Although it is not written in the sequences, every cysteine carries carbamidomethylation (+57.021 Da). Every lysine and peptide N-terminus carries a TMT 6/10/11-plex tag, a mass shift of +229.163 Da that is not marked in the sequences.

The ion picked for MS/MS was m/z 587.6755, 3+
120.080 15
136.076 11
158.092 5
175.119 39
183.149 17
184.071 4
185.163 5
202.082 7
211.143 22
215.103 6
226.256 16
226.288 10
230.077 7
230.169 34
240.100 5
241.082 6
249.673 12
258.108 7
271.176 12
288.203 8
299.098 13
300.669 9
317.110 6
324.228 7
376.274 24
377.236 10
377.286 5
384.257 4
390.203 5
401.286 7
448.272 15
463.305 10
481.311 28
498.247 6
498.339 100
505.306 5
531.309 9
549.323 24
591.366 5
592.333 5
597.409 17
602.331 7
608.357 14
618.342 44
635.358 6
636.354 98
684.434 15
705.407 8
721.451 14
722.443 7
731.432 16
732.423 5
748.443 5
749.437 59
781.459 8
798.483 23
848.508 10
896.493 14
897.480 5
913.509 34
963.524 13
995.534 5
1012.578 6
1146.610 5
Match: FATSLVDNSVPLLR
Confidence: 0.99
Alternatives: none
Modified residues: only the fixed ones | Monoisotopic mass: 1760.0035 Da | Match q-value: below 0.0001 | Source protein: E3 ubiquitin-protein ligase RNF213 (RNF213, Q63HN8) | Location: 4418-4431 | Taxon: Homo sapiens | Order not fixed by the main ion series: none
Identified fragments: y1 (175.12) | y2 (288.20) | y3 (401.29) | y4 (498.34) | y4^2 (249.67) | y5 (597.41) | y6 (684.43) | y7 (798.48) | y8 (913.51) | y9 (1012.58) | b1 (377.24) | b2 (448.27) | b3 (549.32) | b4 (636.35) | b5 (749.44) | b6 (848.51) | y1-NH3 (158.09) | y2-NH3 (271.18) | y3-NH3 (384.26) | y4-NH3 (481.31) | y7-NH3 (781.46) | b3-H2O (531.31) | b4-H2O (618.34) | b5-H2O (731.43) | a4 (608.36) | int(PL-CO) (183.15) | int(NS-H2O) (184.07) | int(NS) (202.08) | int(PL) (211.14) | int(VD) (215.10) | int(DN) (230.08) | int(DNS-H2O) (299.10) | int(DNS) (317.11) | int(PLL) (324.23) | F immonium (120.08) | intact tag (230.17)

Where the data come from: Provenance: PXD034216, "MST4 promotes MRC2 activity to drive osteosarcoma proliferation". The specimen is from Homo sapiens. The sample was digested using trypsin. Instrument and fragmentation method: Orbitrap Fusion, HCD.